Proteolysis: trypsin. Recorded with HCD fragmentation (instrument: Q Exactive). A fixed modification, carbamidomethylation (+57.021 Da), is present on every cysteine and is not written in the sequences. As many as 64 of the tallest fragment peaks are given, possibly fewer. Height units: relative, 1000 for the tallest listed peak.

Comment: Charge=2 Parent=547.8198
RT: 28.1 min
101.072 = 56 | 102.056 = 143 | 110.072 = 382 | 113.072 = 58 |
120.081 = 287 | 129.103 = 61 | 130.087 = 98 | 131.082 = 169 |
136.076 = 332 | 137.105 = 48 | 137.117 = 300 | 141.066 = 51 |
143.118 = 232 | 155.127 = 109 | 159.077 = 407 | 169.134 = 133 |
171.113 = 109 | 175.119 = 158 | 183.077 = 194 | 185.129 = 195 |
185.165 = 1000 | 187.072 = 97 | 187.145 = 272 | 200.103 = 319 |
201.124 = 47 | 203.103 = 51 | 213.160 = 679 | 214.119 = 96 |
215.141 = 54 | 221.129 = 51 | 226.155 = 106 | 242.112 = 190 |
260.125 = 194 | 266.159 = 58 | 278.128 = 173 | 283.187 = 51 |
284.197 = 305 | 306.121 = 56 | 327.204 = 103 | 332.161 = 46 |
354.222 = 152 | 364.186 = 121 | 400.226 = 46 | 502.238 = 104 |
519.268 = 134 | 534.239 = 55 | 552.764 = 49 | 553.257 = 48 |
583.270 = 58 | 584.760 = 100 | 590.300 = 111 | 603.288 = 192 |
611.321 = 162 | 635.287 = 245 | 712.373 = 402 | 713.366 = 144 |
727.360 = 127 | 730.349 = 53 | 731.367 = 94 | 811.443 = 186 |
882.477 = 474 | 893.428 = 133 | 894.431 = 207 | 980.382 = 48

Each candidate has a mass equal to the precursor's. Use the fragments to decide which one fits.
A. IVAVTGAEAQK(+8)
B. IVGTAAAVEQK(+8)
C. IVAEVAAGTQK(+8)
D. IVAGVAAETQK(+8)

A, i.e. IVAVTGAEAQK(+8).

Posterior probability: 99%
Peaks accounted for: 101.072 immonium Q; 102.056 immonium E; 137.117 y1-H2O; 155.127 y1; 185.165 a2; 213.160 b2; 266.159 y2-NH3; 283.187 y2; 284.197 b3; 354.222 y3; 611.321 y6; 712.373 y7; 811.443 y8; 882.477 y9